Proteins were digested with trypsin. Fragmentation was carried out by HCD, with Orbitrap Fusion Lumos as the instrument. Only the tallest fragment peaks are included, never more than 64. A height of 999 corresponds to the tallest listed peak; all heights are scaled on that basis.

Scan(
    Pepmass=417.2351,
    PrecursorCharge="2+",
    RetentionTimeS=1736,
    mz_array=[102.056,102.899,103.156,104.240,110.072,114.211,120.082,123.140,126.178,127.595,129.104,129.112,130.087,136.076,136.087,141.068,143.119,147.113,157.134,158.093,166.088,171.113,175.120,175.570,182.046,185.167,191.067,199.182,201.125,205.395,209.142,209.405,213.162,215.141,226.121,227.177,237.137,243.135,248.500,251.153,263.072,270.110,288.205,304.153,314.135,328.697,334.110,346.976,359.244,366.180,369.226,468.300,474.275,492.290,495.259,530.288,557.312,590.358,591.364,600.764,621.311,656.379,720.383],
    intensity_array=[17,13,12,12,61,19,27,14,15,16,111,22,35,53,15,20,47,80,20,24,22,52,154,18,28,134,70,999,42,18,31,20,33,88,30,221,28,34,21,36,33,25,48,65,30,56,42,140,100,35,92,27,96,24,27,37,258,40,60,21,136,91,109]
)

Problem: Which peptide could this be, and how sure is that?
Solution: IVM(ox)DAIR
Assignment confidence: near certain

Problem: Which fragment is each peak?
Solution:
| m/z | ion |
|---|---|
| 557.312 | y5-64 |
| 175.120 | y1 |
| 621.311 | y5 |
| 185.167 | a2 |
| 720.383 | y6 |
| 359.244 | y3 |
| 474.275 | y4 |
| 656.379 | y6-64 |
| 288.205 | y2 |
| 213.162 | b2 |
| 158.093 | y1-17 |

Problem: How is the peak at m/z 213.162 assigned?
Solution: The ion b2 gives the peak at m/z 213.162; it corresponds to the first 2 residues (IV), charge 1+.